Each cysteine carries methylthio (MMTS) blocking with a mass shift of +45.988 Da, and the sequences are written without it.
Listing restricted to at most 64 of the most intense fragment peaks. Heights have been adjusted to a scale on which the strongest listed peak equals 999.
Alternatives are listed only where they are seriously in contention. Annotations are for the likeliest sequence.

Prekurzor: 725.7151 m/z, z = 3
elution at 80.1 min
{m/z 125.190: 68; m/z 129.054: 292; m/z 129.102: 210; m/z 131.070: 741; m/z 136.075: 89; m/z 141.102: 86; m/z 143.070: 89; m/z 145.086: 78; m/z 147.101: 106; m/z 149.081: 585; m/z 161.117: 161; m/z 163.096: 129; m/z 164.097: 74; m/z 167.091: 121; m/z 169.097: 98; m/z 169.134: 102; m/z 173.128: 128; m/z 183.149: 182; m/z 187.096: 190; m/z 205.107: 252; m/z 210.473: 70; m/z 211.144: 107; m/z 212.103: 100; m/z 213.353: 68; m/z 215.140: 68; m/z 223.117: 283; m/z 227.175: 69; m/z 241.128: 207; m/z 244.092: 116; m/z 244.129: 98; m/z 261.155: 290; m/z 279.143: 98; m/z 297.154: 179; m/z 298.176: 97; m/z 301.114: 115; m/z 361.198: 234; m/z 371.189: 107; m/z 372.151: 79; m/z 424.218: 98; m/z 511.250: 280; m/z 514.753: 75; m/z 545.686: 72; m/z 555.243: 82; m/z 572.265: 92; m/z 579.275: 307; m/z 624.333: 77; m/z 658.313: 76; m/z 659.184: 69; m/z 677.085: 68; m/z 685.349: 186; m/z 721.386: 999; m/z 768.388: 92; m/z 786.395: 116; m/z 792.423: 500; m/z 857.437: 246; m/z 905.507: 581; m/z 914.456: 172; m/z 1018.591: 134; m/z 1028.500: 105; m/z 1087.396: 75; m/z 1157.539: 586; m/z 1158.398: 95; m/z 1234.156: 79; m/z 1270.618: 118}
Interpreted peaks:
261.155 y2 +NK
424.218 y3 +Y
511.250 y4 +S
624.333 y5 +I
721.386 y6 +P
361.198 y6^2+
792.423 y7 +A
905.507 y8 +L
1018.591 y9 +I
572.265 b5
685.349 b6 +L
786.395 b7 +T
857.437 b8 +A
914.456 b9 +G
1028.500 b10 +N
514.753 b10^2+
1157.539 b11 +E
579.275 b11^2+
1270.618 b12 +I
129.102 y1-H2O
244.129 y2-NH3
297.154 b3-H2O
149.081 b3-H2O^2+
555.243 b5-NH3
768.388 b7-H2O
141.102 int. AP-CO
169.097 int. AP
183.149 int. PI-CO
211.144 int. PI
215.140 int. LT
227.175 int. IL
244.092 int. NE
298.176 int. PIS
301.114 int. GNE
371.189 int. EQL
372.151 int. AGNE
136.075 immonium Y
Candidate sequences:
  KADEQLTAGNEILAPISYNK, high
Calculated monoisotopic mass: 2174.1219 Da
Precursor mass error: +0.7 ppm
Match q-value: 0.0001
Source protein: Ribosomal protein L13a (AXG93_1193s1060, A0A176WL93)

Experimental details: The sample material stems from Marchantia polymorpha. The digest was prepared with trypsin. Setup: Orbitrap Exploris 480, HCD.